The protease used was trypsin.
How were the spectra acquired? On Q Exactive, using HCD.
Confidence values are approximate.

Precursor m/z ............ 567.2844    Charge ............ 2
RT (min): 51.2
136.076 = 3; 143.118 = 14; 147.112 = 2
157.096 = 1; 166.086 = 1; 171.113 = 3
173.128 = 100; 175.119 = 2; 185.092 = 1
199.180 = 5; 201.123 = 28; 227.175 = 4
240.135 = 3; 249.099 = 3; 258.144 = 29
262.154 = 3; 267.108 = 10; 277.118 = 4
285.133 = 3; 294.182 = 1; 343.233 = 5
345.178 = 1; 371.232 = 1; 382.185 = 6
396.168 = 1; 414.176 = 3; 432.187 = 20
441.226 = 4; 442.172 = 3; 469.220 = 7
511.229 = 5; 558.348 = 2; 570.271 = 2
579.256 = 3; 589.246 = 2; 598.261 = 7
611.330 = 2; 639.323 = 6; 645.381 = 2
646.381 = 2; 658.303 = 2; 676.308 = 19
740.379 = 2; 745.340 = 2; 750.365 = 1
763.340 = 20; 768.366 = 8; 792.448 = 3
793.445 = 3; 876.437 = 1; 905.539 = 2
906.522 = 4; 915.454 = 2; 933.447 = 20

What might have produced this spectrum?
SLGISPFHEF (very strong)

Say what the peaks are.
173.13 [a_2]; 258.14 [b_3]; 201.12 [b_2]; 432.19 [y_3]; 763.34 [y_6]; 933.45 [y_8]; 676.31 [y_5]; 143.12 [int. LG-CO]; 267.11 [int. HE]; 469.22 [int. SPFH]; 382.19 [int. PFH]; 343.23 [a_4]; 511.23 [int. PFHE]; 277.12 [y_2-H2O]; 579.26 [y_4]; 285.13 [int. FH]; 171.11 [int. LG]; 414.18 [y_3-H2O]; 240.14 [b_3-H2O]; 249.10 [int. HE-H2O]; 658.30 [y_5-H2O]; 185.09 [int. SP]; 166.09 [y_1]; 157.10 [int. SP-CO]; 371.23 [b_4]